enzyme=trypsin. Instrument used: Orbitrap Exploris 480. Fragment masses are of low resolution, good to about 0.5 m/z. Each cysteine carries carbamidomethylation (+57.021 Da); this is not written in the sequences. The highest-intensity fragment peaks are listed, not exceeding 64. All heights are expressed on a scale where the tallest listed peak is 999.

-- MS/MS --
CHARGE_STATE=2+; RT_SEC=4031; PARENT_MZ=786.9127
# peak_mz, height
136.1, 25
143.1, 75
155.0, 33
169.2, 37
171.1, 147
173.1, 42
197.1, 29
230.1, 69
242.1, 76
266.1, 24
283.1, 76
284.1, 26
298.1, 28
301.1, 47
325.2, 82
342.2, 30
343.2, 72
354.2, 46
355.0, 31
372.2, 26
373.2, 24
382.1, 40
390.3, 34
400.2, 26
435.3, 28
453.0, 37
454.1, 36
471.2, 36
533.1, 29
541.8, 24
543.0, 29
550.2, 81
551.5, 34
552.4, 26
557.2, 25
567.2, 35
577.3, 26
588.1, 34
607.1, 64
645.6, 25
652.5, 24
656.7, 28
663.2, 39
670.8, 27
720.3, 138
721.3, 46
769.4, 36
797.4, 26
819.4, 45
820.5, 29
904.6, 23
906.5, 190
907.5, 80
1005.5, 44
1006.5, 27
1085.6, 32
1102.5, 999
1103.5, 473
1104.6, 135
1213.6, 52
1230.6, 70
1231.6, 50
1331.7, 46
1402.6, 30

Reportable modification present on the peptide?
Negative.

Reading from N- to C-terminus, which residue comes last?
Arginine, i.e. R.

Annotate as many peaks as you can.
143.1: a2+ | 171.1: b2+ | 242.1: b3+ | 325.2: b4-H2O+ | 343.2: b4+ | 372.2: y4-H2O+ | 390.3: y4+ | 471.2: b5+ | 533.1: y5-NH3+ | 550.2: y5+ | 663.2: y6+ | 720.3: y7+ | 721.3: y7+ isotope | 819.4: y8+ | 820.5: y8+ isotope | 906.5: y9+ | 907.5: y9+ isotope | 1085.6: y11-NH3+ | 1102.5: y11+ | 1103.5: y11+ isotope | 1213.6: y12-NH3+ | 1230.6: y12+ | 1231.6: y12+ isotope | 1331.7: y13+

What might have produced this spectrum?
AVATQPVSVGICGSAR, 0.99

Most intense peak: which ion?
The ion observed at m/z 1102.5 is y11+. It represents the last 11 residues (PVSVGICGSAR), charge 1+.

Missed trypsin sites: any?
No missed sites.

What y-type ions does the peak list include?
y4, y5, y6, y7, y8, y9, y11, y12 and y13.